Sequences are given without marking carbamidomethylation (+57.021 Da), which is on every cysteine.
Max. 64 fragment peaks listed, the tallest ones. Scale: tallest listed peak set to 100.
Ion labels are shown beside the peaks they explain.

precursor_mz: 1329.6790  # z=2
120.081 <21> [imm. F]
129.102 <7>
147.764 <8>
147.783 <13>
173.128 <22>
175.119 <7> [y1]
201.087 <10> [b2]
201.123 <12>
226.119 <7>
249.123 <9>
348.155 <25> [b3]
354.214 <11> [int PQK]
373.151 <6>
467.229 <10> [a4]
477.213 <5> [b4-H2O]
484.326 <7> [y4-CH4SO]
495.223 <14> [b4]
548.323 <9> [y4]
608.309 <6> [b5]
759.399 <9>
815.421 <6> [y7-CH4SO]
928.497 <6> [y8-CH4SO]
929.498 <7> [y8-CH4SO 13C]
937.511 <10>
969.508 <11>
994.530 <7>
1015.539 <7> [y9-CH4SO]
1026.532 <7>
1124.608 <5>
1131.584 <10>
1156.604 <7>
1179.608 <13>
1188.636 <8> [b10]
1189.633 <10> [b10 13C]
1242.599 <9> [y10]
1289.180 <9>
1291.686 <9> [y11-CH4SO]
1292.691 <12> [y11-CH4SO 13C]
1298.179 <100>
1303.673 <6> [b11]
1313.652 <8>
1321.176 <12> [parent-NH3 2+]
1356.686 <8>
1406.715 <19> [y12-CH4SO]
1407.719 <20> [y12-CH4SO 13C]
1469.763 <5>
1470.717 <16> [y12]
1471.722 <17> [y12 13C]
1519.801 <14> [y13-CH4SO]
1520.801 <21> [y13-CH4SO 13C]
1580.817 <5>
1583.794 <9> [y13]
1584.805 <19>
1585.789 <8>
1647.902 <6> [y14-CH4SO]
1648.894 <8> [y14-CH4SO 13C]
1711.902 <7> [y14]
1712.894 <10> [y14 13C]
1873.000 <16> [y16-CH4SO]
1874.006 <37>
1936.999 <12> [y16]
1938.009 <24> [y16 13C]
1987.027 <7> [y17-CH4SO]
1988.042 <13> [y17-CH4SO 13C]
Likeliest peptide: EAFFINPQKIDIYSLESDM[Oxidation]ILR [99%]
Modifications: oxidation on M19 | Error: +0.9 ppm | Explained intensity: 54% | Bonds covered: 12 of 21 | Order taken from the database: E1-A2, P7-Q8, Y13-D18, M19-L21

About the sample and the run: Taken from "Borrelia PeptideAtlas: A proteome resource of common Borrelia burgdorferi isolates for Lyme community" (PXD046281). Species of origin: Borreliella burgdorferi. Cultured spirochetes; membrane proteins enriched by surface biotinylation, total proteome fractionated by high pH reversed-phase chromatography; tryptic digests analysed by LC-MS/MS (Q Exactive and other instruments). Experimental condition: run type: fraction series; strain: B31-5A4; extract: total proteome, high pH reversed-phase fractionation; fraction: fraction 7.